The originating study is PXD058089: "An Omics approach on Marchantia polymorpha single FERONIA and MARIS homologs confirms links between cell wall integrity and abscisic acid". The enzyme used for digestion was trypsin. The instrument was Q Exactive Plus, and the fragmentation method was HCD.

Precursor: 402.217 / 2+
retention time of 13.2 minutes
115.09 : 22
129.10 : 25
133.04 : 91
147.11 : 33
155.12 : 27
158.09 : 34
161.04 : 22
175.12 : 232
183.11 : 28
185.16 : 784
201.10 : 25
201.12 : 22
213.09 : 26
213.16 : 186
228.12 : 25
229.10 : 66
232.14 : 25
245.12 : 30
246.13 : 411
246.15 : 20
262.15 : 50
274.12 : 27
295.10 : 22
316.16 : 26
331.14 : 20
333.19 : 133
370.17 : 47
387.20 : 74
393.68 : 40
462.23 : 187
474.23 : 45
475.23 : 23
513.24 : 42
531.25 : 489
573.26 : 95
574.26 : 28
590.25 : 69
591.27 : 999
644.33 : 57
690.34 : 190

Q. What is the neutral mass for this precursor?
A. Evaluating 2 × (m/z − 1.00728) gives 802.419 Da.

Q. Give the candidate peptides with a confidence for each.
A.
#1 LVEEASR (firm)

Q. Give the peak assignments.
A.
175.12 → y1
262.15 → y2
333.19 → y3
462.23 → y4
591.27 → y5
690.34 → y6
213.16 → b2
158.09 → y1-NH3
245.12 → y2-NH3
316.16 → y3-NH3
573.26 → y5-H2O
185.16 → a2
Another precursor seems to contribute: C(+57.02)LGSPDR/2 at m/z 402.69, with b2 274.12, b3 331.14, y3 387.20, y4 474.23, y5 531.25, y6 644.33